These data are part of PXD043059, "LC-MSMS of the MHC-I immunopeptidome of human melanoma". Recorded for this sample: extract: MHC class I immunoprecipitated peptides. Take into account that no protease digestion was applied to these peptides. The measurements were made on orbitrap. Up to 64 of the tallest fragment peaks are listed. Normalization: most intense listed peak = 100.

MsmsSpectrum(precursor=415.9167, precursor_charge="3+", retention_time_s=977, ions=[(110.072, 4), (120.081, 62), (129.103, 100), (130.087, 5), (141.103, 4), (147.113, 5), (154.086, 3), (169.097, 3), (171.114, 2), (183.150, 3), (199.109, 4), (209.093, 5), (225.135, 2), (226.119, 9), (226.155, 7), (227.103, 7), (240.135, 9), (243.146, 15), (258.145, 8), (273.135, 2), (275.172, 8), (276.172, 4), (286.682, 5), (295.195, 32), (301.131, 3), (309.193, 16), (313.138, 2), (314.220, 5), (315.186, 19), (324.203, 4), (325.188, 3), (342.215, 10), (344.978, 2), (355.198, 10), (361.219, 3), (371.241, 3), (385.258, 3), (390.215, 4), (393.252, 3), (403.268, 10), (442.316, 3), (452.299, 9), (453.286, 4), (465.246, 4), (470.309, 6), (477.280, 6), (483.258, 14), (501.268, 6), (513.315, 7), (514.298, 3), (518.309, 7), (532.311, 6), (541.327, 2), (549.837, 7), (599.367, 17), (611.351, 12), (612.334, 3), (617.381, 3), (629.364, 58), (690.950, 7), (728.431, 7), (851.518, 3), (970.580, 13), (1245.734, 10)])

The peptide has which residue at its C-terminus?
Lysine [K].

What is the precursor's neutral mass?
M = (m/z − 1.00728) × 3 = 1244.728 Da.

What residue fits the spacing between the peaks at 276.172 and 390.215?
The residue matching the gap of 114.043 is asparagine (N), residue mass 114.043.

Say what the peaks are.
147.11: y1 +K; 275.17: y2 +Q; 403.27: y3 +K; 532.31: y4 +E; 629.36: y5 +P; 315.19: y5 2+; 728.43: y6 +V; 970.58: y8 +NK; 549.84: y9 2+ +K; 276.17: b2 +FK; 390.22: b3 +N; 518.31: b4 +K; 617.38: b5 +V; 309.19: b5 2+; 129.10: y1-H2O; 130.09: y1-NH3; 258.15: y2-NH3; 385.26: y3-H2O; 514.30: y4-H2O; 611.35: y5-H2O; 612.33: y5-NH3; 541.33: y9-NH3 2+; 599.37: b5-H2O; 477.28: b8-H2O 2+; 1245.73: precursor; 199.11: internal-PE-CO; 209.09: internal-PE-H2O; 227.10: internal-PE; 243.15: internal-KN; 342.22: internal-NKV; 355.20: internal-PEK; 371.24: internal-KNK; 470.31: internal-KNKV; 483.26: internal-PEKQ; 120.08: F immonium

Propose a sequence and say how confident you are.
FKNKVPEKQK
Match confidence: confident, 99%